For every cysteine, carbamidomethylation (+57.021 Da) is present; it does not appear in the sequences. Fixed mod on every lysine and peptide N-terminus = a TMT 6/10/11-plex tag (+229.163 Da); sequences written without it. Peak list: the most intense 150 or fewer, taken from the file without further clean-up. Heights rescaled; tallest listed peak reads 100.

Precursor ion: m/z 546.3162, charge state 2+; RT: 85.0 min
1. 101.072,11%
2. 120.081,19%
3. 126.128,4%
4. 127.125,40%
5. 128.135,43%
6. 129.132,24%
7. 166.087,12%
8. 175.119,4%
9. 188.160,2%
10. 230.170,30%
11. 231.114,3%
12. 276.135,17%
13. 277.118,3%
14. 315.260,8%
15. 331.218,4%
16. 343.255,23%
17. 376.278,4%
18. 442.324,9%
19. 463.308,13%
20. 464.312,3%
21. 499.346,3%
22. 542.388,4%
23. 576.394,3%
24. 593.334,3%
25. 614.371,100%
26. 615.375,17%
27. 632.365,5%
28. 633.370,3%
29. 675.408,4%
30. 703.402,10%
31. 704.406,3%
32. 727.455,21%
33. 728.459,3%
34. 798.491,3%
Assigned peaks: 166.087 = y1 +F, 343.255 = b1 +I, 442.324 = b2 +V, 499.346 = b3 +G, 614.371 = b4 +D, 727.455 = b5 +L, 798.491 = b6 +A, 276.135 = y2-18, 277.118 = y2-17, 315.260 = a1, 101.072 = imm(Q), 120.081 = imm(F), 230.170 = tag ion, 126.128 = reporter ion, 127.125 = reporter ion, 128.135 = reporter ion, 129.132 = reporter ion, 615.375 = b4+i, 728.459 = b5+i
Candidate: IVGDLAQF
Assignment confidence: 0.99
Mods: only the fixed ones; Molecular formula: C48[13C]4H83N10[15N]O14; Mass error: -4.3 ppm; Share of listed intensity explained: 85%; Cleavages seen: 7 of 7; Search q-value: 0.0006; Precursor neutral mass: 1090.618 Da; Order taken from the database: none

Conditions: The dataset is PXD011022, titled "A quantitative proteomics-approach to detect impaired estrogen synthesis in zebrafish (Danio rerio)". Sample: Danio rerio. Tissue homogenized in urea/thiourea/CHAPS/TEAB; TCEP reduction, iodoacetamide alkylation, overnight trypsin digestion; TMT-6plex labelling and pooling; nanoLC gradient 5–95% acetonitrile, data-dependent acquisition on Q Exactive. Recorded for this sample: material: liver; time: 21 days exposure. Digestion: trypsin. The instrument used was Q Exactive.